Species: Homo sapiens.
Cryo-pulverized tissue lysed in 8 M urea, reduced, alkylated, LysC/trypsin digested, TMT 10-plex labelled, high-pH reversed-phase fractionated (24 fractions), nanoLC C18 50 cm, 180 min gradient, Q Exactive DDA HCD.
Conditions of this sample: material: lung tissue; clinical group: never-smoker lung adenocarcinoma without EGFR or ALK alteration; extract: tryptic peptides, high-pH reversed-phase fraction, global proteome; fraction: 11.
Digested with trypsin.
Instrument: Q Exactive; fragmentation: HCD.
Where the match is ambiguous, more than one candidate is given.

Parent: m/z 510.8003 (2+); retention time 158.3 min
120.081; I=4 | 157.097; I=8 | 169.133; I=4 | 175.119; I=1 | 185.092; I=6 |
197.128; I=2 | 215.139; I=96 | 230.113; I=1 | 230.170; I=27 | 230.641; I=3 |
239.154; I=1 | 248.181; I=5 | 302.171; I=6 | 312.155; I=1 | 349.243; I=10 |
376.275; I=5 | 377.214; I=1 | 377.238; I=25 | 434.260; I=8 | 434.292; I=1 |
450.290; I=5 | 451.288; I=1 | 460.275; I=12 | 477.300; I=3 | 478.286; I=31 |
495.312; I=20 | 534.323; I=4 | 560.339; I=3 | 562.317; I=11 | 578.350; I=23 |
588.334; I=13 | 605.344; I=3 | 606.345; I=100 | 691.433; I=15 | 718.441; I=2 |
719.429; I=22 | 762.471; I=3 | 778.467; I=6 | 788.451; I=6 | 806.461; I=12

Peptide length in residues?
It has 7 residues.

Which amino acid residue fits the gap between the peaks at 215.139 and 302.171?
The gap comes to 87.032. The residue that fits is serine (S), residue mass 87.032.

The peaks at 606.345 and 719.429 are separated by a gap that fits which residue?
Observed difference: 113.084. Matching residue: leucine or isoleucine (L/I). Residue mass: 113.084.

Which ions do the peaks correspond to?
- y2 +PV, 215.14
- y3 +S, 302.17
- b1 +[TMT6plex]-F, 377.24
- b2 +T, 478.29
- b3 +Q, 606.35
- b4 +I, 719.43
- b5 +S, 806.46
- y2-H2O, 197.13
- b2-H2O, 460.28
- b3-H2O, 588.33
- b5-H2O, 788.45
- a1, 349.24
- a2, 450.29
- a3, 578.35
- a4, 691.43
- a5, 778.47
- int. SP-CO, 157.10
- int. SP, 185.09
- int. TQ, 230.11
- immonium F, 120.08
- tag ion, 230.17

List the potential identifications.
#1 [TMT6plex]-FTQISPV [good, 95%]

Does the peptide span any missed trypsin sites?
Missed sites: 0.

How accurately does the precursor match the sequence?
Theoretical m/z 510.8000; mass error +0.6 ppm.

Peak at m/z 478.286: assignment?
The peak at m/z 478.286 comes from b2, that is, the first 2 residues (FT), charge 1+.

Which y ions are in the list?
y2 and y3.